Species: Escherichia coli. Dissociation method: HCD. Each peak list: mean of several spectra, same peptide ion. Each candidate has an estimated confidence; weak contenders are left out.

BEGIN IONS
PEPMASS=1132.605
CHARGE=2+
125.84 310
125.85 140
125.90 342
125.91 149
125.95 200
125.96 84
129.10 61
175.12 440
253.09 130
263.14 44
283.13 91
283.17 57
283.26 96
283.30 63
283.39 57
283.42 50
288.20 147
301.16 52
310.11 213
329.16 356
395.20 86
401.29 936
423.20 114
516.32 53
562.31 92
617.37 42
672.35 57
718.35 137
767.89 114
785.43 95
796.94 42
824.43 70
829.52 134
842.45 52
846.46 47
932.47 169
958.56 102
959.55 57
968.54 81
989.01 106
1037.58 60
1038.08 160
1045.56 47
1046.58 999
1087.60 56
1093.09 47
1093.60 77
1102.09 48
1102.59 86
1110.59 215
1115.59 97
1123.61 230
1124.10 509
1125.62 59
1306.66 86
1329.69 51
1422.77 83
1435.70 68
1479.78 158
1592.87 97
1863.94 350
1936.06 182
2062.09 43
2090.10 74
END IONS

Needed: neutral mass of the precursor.
In daltons, 2263.195, from (m/z − 1.00728) × 2.

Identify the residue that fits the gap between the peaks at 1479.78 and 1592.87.
The observed gap, 113.09, agrees with the residue mass of leucine or isoleucine (L/I), 113.08.

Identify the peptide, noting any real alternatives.
GDRPFVLGPTHEEVITDLIR (near certain)

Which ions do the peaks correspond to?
{"175.12": "y1", "288.20": "y2", "401.29": "y3", "516.32": "y4", "617.37": "y5", "829.52": "y7", "958.56": "y8", "1087.60": "y9", "1422.77": "y12", "1479.78": "y13", "1592.87": "y14", "796.94": "y14++", "846.46": "y15++", "1936.06": "y17", "968.54": "y17++", "1046.58": "y18++", "329.16": "b3", "672.35": "b6", "785.43": "b7", "842.45": "b8", "1306.66": "b12", "1435.70": "b13", "718.35": "b13++", "767.89": "b14++", "824.43": "b15++", "1863.94": "b17", "932.47": "b17++", "989.01": "b18++", "2090.10": "b19", "1045.56": "b19++", "1037.58": "y18-H2O++", "1038.08": "y18-NH3++", "301.16": "a3", "2062.09": "a19", "1123.61": "precursor-H2O++", "1124.10": "precursor-NH3++", "959.55": "y8 isotope"}